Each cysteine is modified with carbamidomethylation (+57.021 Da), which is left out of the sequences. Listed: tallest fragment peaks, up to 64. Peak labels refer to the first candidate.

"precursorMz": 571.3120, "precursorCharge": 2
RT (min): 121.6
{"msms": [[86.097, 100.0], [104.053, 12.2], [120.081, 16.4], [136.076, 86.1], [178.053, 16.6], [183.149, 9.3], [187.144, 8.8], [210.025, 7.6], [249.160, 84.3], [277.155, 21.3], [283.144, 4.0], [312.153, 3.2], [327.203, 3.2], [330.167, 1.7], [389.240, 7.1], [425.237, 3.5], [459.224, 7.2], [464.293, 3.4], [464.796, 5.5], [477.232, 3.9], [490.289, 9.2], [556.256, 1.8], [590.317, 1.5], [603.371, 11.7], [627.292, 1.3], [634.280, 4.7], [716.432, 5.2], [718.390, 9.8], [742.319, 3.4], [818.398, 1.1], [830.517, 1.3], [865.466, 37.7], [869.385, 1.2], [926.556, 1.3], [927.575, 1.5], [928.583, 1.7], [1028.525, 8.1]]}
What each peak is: 389.240 is y3, 490.289 is y4, 603.371 is y5, 718.390 is y6, 865.466 is y7, 1028.525 is y8, 277.155 is b2, 249.160 is a2, 312.153 is int. DIT-H2O, 330.167 is int. DIT, 477.232 is int. FDIT, 86.097 is immonium L/I, 120.081 is immonium F, 136.076 is immonium Y
Likeliest peptide: LYFDITLEK
Estimated confidence: confident, 99%
Mods: none | Backbone bonds with an ion: 6 of 8 | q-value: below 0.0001 | Organism: Caenorhabditis elegans | Precursor neutral mass: 1140.609 Da | Stretches of unproven order: L7-K9

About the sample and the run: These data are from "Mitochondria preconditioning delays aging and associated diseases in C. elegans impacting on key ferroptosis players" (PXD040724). Taxon: Caenorhabditis elegans. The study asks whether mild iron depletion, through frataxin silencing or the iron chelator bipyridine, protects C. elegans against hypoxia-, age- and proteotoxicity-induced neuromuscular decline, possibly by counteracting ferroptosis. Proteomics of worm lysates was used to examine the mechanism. Sample details: material: whole worms; extract: tryptic digest of worm lysate. Enzyme: trypsin. These spectra were measured on Q Exactive.